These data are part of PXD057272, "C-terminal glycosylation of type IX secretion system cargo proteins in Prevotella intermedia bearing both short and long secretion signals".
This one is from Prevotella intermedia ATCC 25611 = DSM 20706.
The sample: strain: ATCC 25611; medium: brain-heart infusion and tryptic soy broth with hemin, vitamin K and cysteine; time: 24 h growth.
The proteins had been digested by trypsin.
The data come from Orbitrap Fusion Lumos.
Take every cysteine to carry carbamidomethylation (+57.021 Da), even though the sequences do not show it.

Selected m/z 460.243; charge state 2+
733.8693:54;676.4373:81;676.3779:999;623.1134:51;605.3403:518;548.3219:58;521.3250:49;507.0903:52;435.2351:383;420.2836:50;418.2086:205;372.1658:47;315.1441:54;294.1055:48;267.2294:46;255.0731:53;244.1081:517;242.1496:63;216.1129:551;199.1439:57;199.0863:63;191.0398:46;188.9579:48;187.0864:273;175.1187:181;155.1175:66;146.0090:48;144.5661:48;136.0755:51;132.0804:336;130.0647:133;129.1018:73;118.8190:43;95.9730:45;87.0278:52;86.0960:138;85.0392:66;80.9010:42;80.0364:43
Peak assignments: 175.12 (y1); 435.24 (y3); 548.32 (y4); 605.34 (y5); 676.38 (y6); 244.11 (b2); 315.14 (b3); 372.17 (b4); 418.21 (y3-NH3); 216.11 (a2); 242.15 (internal AGI); 86.10 (Imm-L/I); 136.08 (Imm-Y)
Rank 1: GWAGIPYR (prob. 99%)
Mods: none
Calculated mass: 918.4712 Da
Matched intensity: 66%
Backbone bonds with an ion: 5 of 7
Neutral mass: 918.471 Da